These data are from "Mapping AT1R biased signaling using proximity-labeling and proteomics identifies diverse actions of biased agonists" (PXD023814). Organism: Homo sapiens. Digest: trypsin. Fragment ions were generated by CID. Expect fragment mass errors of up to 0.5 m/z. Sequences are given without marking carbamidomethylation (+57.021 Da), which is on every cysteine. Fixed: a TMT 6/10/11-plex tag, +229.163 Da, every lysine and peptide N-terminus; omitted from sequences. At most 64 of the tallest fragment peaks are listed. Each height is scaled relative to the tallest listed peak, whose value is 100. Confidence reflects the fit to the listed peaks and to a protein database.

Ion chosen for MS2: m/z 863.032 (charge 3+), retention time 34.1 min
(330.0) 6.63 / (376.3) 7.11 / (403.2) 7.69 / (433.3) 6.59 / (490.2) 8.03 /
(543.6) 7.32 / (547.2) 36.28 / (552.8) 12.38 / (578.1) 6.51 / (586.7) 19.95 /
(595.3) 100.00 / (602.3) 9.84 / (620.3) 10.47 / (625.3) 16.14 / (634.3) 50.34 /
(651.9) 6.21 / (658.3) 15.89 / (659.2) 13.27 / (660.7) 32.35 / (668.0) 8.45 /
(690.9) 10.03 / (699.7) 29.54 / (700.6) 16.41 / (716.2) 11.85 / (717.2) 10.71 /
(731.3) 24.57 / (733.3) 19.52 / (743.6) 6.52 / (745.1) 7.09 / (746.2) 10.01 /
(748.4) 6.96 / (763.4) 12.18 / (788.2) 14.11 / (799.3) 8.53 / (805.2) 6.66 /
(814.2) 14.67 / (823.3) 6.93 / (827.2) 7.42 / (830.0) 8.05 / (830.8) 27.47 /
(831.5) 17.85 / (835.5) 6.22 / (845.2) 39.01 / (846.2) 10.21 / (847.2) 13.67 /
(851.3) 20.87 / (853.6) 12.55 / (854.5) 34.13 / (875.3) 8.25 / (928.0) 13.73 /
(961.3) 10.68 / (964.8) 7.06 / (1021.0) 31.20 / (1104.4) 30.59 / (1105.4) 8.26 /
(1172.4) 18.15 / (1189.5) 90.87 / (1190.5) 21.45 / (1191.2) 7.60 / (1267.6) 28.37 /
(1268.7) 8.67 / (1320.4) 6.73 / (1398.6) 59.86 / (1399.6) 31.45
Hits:
  EDQEGSGGDYMPMNNWGSGNGR | very strong, 99%
Share of listed intensity explained: 62% | Order not shown by the fragments: E1-Q3, G7-D9, G19-R22
Peak annotations: {"403.2": "y4", "490.2": "y5 +S", "547.2": "y6 +G", "733.3": "y7 +W", "961.3": "y9 +NN", "1189.5": "y11 +PM", "595.3": "y11++", "1320.4": "y12 +M", "660.7": "y12++", "602.3": "b3 +EDQ", "731.3": "b4 +E", "788.2": "b5 +G", "875.3": "b6 +S", "1104.4": "b9 +GGD", "1267.6": "b10 +Y", "634.3": "b10++", "1398.6": "b11 +M", "699.7": "b11++", "748.4": "b12++ +P", "814.2": "b13++ +M", "928.0": "b15++ +NN", "1021.0": "b16++ +W", "716.2": "y7-NH3", "651.9": "y12-H2O++", "690.9": "b11-H2O++", "1105.4": "b9 13C", "1190.5": "y11 13C", "1268.7": "b10 13C", "1399.6": "b11 13C"}